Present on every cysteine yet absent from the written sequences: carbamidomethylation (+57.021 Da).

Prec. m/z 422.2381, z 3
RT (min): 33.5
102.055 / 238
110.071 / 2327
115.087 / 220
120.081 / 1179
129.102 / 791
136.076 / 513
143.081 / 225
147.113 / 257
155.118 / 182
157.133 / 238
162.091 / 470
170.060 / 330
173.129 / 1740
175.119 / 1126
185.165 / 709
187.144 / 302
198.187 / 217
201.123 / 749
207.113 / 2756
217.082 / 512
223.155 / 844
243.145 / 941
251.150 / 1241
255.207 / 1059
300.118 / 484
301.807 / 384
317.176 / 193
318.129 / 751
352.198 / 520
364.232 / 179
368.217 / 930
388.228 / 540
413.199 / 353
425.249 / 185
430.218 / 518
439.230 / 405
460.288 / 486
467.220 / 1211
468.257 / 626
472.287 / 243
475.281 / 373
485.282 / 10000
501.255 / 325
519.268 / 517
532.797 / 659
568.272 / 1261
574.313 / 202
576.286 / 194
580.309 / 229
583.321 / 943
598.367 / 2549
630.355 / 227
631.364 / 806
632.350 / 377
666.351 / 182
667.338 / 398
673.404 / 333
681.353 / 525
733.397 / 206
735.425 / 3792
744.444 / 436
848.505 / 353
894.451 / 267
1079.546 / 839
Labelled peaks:
485.282  y_5+
735.425  y_7+
598.367  y_6+
110.071  imm H
173.129  a_2+
251.150  internal-IH
175.119  y_1+
583.321  y_11++
243.145  y_5++
368.217  y_7++
223.155  internal-IH-CO
318.129  internal-TDT
201.123  b_2+
532.797  y_10++
468.257  y_5-NH3+
388.228  y_4+
352.198  internal-TIH
217.082  internal-TD
300.118  internal-TDT-H2O
667.338  b_6+
475.281  y_9++
848.505  y_8+
574.313  y_11-H2O++
364.232  internal-IHI
Potential peptides: {"VTDTIHIPGGVR": "99%"}
Error: -0.8 ppm
Share of listed intensity explained: 62%
Bond coverage: 9 of 11
Source protein: Rhamnogalacturonase A/B/Epimerase-like pectate lyase domain-containing protein (SMACR_09111, A0A8S8ZIC8)
Residues: 434-445
Species: Sordaria macrospora
Neutral mass: 1263.692 Da
Order not fixed by the main ion series: G9-V11

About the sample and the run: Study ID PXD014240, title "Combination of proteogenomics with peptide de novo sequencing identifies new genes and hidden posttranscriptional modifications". This one is from Sordaria macrospora. Experimental condition: strain: R19027 (wild type); genotype: wild type; genome: PRJNA391581; material: mycelium; time: 7 days; medium: BMM liquid medium; method: trypsin digestion, pH 8. Proteins were proteolysed with trypsin.